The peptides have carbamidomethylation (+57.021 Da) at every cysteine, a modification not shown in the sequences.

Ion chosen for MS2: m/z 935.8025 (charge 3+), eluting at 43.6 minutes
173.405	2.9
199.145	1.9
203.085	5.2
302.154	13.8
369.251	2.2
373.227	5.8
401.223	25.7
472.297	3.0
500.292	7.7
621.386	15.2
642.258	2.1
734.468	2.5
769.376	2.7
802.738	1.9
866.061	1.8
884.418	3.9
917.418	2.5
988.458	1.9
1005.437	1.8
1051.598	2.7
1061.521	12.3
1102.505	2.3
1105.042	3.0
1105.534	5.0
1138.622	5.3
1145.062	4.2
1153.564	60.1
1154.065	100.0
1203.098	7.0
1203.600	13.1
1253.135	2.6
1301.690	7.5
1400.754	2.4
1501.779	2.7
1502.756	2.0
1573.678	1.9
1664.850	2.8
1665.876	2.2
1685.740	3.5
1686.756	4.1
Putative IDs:
1. AMVVVPSPMGGDYTVYSSTQ[+0.9840]IPHVLR: 0.95
Modifications: deamidation on Q20; Error: -0.7 ppm; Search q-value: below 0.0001; Precursor neutral mass: 2804.386 Da
Peak labels: 1154.065 = y21++ isotope; 1153.564 = y21++; 401.223 = b4; 621.386 = y5; 302.154 = b3; 1203.600 = y22++ isotope; 1061.521 = y19++; 500.292 = b5; 1301.690 = y11; 1203.098 = y22++; 373.227 = a4; 1138.622 = y10; 203.085 = b2; 472.297 = a5; 1105.042 = y20++; 1051.598 = y9; 734.468 = y6; 1400.754 = y12; 199.145 = int. VV

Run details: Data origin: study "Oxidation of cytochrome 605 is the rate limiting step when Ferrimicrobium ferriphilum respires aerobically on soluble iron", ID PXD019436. The sample derives from Ferrimicrobium acidiphilum DSM 19497. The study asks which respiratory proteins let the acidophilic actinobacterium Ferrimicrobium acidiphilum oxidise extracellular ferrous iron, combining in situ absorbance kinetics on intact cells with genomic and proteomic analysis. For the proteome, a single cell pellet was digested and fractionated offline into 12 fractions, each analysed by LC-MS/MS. Recorded for this sample: strain: DSM 19497; material: cells. Proteolysis: trypsin. For these measurements the instrument was Orbitrap Fusion and fragmentation was done by HCD.